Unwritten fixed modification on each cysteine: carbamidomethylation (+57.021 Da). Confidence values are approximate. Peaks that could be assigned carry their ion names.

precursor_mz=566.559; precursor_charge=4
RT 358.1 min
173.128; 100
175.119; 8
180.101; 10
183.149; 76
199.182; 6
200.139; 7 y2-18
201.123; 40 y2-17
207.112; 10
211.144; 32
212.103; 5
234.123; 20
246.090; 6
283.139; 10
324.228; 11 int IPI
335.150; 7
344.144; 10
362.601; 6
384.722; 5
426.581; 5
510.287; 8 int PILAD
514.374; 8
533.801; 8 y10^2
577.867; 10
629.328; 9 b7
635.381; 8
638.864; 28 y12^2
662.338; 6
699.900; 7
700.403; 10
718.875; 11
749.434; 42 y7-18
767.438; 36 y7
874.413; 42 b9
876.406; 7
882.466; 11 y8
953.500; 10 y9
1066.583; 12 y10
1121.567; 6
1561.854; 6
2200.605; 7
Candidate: KEGGLGSMNIPILADPTHTLAK
Confidence: 0.90
Calculated monoisotopic mass: 2262.2042 Da | Explained intensity: 40% | Backbone bonds with an ion: 7 of 21 | Protein: thioredoxin-dependent peroxiredoxin (TRIADDRAFT_27372, B3S1P8) | Observed mass: 2262.207 Da | Stretches of unproven order: K1-S7, M8-N9, P11-I12, P16-K22

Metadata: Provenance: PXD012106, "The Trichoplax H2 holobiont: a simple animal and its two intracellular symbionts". The biological material was derived from Trichoplax sp. H2. Metaproteomics of whole Trichoplax H2 animals hosting two intracellular bacterial symbionts. Pooled samples of 10 or 30 individuals were analysed to characterise symbiont physiology. No experimental contrast between conditions is designed. Sample conditions: material: whole animals. The digesting enzyme was trypsin. Fragmentation was carried out by HCD, with Q Exactive as the instrument.